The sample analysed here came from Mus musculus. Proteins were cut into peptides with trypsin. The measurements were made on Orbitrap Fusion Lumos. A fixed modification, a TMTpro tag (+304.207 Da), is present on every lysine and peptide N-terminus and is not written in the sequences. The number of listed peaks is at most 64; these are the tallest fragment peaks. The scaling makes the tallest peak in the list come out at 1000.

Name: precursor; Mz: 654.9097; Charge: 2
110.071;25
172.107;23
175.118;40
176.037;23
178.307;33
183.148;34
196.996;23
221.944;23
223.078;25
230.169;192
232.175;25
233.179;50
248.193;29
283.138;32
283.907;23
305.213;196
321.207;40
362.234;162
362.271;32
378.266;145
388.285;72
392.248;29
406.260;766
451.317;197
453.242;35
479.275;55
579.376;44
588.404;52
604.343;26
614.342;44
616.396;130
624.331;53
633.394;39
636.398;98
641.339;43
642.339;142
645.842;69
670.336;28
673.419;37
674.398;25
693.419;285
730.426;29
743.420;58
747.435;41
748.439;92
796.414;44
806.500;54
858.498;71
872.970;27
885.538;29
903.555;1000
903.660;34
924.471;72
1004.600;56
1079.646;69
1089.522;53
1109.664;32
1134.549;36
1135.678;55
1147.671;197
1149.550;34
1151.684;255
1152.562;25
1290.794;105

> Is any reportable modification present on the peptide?
Nope.

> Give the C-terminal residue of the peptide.
K = lysine.

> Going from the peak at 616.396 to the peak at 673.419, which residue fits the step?
gap=57.023; residue=glycine (G); residue mass=57.021

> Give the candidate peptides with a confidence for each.
TPLGGQK, very high, 99%

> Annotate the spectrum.
- 451.317: y1
- 579.376: y2
- 636.398: y3
- 693.419: y4
- 806.500: y5
- 903.555: y6
- 406.260: b1
- 616.396: b3
- 673.419: b4
- 858.498: b6
- 378.266: a1
- 588.404: a3
- 453.242: int(PLGGQ)
- 305.213: whole tag

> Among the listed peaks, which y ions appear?
y1, y2, y3, y4, y5 and y6.

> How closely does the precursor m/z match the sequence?
Compared with the calculated m/z (654.9102), the error amounts to -0.8 ppm.

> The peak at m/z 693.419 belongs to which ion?
The annotation at m/z 693.419 is y4, which stands for the last 4 residues (GGQK), charge 1+.

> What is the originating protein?
Ribonucleoprotein PTB-binding 1 (Raver1, Q9CW46), residues 701 to 707; it is shared, with other genes numbering 1.